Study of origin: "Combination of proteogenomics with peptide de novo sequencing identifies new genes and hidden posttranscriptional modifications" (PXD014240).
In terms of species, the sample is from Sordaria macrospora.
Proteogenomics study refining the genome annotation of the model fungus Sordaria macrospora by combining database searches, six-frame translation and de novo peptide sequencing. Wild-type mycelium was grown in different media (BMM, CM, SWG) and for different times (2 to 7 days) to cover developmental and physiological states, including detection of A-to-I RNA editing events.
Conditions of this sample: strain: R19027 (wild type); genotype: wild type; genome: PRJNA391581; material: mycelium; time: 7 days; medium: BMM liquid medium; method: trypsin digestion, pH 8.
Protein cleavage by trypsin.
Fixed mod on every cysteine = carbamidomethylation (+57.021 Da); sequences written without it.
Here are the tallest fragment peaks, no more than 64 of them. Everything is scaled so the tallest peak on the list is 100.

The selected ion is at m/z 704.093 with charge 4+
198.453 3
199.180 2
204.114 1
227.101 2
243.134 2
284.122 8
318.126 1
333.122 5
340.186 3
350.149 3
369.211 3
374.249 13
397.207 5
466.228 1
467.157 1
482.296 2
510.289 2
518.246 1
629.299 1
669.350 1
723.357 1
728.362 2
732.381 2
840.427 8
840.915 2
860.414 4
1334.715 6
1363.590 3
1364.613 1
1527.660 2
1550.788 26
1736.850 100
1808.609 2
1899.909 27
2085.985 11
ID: GPELLSM[+15.9949]WFGESESNIRDIFDKAR (confidence 90%)
Chemical formula: C124H189N33O40S
Bond coverage: 8 of 23
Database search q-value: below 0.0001
Explained peaks:
mz,ion
227.101,int PE
243.134,int EL
284.122,b3
340.186,int PEL
369.211,a4
374.249,y3
397.207,b4
482.296,a5
510.289,b5
732.381,y12²⁺
860.414,y15-NH3²⁺
1334.715,y11
1550.788,y13
1736.850,y15